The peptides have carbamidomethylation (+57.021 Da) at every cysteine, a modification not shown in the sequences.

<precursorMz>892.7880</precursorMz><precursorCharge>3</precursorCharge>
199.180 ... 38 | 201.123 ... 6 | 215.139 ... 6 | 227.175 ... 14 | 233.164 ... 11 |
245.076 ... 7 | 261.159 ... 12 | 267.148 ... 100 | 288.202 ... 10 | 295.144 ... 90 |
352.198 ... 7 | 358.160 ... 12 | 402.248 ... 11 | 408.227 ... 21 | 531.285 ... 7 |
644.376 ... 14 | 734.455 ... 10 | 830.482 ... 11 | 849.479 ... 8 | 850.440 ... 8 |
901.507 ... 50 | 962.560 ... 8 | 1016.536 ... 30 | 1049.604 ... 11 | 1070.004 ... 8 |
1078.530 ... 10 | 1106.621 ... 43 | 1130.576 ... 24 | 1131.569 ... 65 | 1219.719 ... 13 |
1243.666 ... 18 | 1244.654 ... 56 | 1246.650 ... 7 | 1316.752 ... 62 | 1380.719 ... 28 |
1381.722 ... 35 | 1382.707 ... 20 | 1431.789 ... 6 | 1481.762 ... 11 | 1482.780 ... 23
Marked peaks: 288.202: y2+, 402.248: y3+, 531.285: y4+, 644.376: y5+, 830.482: y7+, 901.507: y8+, 1016.536: y9+, 1130.576: y10+, 1243.666: y11+, 1380.719: y12+, 1481.762: y13+, 295.144: b2+, 408.227: b3+, 267.148: a2+, 199.180: internal-LI-CO, 215.139: internal-LT, 227.175: internal-LI, 233.164: internal-FL-CO, 245.076: internal-ED, 261.159: internal-FL, 352.198: internal-LTH, 358.160: internal-IED, 1381.722: y12+ iso1
Assignment: FFLIEDMANLTHLNDASVLENLR picked at isotope +1
Probability correct: 0.40
Could also be: FFLIEDMANLTHLN[Deamidated]DASVLENLR (prob. 0.35); FFLIEDMAN[Deamidated]LTHLNDASVLENLR (prob. 0.10)
Measured neutral mass: 2675.342 Da (M+1 peak)

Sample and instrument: Taxon: Schistosoma mansoni. Experimental condition: material: male posterior third (back end); time: adult, 45 days after mouse infection; sex: male. Digestion of the proteins employed trypsin.